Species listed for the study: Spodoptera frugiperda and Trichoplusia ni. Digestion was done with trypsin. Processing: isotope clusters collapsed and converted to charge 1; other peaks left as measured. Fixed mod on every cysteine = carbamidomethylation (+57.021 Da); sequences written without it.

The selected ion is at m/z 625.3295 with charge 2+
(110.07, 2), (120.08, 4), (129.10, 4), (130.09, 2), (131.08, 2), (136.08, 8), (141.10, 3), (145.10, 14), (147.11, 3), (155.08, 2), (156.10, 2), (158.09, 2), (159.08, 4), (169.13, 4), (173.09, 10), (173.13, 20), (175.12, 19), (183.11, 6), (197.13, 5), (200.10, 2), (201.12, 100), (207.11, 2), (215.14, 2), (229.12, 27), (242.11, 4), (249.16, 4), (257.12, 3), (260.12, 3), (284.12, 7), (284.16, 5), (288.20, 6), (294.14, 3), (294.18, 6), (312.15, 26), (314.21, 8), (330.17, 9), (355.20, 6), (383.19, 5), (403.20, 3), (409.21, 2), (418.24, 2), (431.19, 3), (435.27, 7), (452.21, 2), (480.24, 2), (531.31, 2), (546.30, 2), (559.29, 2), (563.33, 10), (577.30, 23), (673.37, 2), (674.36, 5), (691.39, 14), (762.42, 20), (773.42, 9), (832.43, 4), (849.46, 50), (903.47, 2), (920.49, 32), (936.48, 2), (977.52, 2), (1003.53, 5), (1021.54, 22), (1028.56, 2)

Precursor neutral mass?
Taking the proton mass 1.00728 off the m/z and then multiplying by 2 gives 1248.644 Da.

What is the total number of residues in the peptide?
Its length is 11 residues.

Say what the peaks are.
175.12: y1
288.20: y2
435.27: y3
563.33: y4
691.39: y5
762.42: y6
849.46: y7
920.49: y8
1021.54: y9
229.12: b2
330.17: b3
158.09: y1-NH3
418.24: y3-NH3
546.30: y4-NH3
674.36: y5-NH3
832.43: y7-NH3
903.47: y8-NH3
1003.53: y9-H2O
312.15: b3-H2O
383.19: b4-H2O
201.12: a2
131.08: internal AS-CO
145.10: internal TA-CO
155.08: internal TA-H2O
159.08: internal AS
173.09: internal TA
197.13: internal LT-H2O
200.10: internal AQ
215.14: internal LT
242.11: internal TAS-H2O
257.12: internal QQ
260.12: internal TAS
120.08: F immonium

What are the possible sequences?
DLTASAQQFLR (confidence 0.99)

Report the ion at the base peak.
At m/z 201.12: a2, corresponding to the first 2 residues (DL), charge 1+, minus CO.

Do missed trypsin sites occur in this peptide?
Missed sites: 0.